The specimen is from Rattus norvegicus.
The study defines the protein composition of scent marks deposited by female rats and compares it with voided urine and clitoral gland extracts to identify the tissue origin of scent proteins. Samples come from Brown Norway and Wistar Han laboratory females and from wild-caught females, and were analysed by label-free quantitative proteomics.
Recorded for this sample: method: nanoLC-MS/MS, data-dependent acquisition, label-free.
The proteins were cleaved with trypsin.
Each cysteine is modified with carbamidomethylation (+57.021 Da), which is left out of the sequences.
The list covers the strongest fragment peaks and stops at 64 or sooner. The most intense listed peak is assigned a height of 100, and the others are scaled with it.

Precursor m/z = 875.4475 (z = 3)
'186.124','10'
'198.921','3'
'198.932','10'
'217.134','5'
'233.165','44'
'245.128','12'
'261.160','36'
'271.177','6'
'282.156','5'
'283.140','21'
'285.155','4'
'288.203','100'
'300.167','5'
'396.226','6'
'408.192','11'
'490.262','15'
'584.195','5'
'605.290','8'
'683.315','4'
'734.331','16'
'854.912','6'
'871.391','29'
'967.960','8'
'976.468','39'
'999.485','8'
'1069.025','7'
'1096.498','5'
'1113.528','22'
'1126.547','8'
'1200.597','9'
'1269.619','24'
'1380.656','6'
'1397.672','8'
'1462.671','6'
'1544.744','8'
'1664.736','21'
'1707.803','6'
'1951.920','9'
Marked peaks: y2+ +IR (288.203), y4+ +SD (490.262), y5+ +D (605.290), y6+ +E (734.331), y7+ +H (871.391), y8+ +K (999.485), y9+ +N (1113.528), y11+ +GV (1269.619), y12+ +Q (1397.672), y13+ +F (1544.744), y14+ +Y (1707.803), y16+ +PF (1951.920), y16++ (976.468), y18++ +GK (1069.025), b2+ +FL (261.160), y2-NH3+ (271.177), y9-NH3+ (1096.498), y12-NH3+ (1380.656), y16-NH3++ (967.960), a2+ (233.165), internal GK (186.124), internal PF-CO (217.134), internal PF (245.128), internal ING (285.155), internal NGK (300.167), internal PFY (408.192), internal PFYFQ (683.315)
Peptide: FLINGKPFYFQGVNKHEDSDIR (confident)
Calculated monoisotopic mass: 2623.3183 Da
Share of listed intensity explained: 82%
Bonds covered: 14 of 21
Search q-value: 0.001
Protein: Beta-glucuronidase (Gusb, P06760)
Location: 332-353
Order taken from the database: F1-L2, I3-N4, G5-K6, P7-F8, G12-V13, S19-D20, I21-R22